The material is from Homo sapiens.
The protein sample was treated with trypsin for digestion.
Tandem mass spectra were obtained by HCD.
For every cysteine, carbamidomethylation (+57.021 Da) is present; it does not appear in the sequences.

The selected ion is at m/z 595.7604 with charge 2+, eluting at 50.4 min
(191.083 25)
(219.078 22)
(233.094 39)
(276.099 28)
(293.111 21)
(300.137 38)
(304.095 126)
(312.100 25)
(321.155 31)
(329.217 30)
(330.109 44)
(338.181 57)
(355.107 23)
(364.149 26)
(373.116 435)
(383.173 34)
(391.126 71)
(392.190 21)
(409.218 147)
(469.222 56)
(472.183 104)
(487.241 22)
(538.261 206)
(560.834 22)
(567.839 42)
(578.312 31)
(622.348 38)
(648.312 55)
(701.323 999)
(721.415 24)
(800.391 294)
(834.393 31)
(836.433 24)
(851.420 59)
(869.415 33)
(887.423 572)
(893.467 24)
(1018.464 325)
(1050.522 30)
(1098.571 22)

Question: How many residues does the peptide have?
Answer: Residue count: 9.

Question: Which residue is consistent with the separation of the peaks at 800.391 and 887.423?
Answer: The gap equals 87.032 and corresponds to serine (S), which has a residue mass of 87.032.

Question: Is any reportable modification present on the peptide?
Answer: Yes, carbamylation on the N-terminus.

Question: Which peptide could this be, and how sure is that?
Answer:
- (carb)-EMSVYEAYR	high, 99%

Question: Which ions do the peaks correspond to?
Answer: 338.18 is y2; 409.22 is y3; 538.26 is y4; 701.32 is y5; 800.39 is y6; 887.42 is y7; 1018.46 is y8; 304.10 is b2; 391.13 is b3; 321.16 is y2-NH3; 392.19 is y3-NH3; 869.42 is y7-H2O; 373.12 is b3-H2O; 472.18 is b4-H2O; 276.10 is a2; 191.08 is int MS-CO; 219.08 is int MS; 293.11 is int YE; 364.15 is int YEA

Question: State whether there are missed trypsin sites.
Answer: No.

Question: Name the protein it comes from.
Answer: Plectin (PLEC, Q15149), residues 4288 to 4296.

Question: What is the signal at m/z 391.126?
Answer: That's b3 at m/z 391.126, in other words the first 3 residues (EMS), charge 1+.

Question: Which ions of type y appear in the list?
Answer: y2, y3, y4, y5, y6, y7 and y8.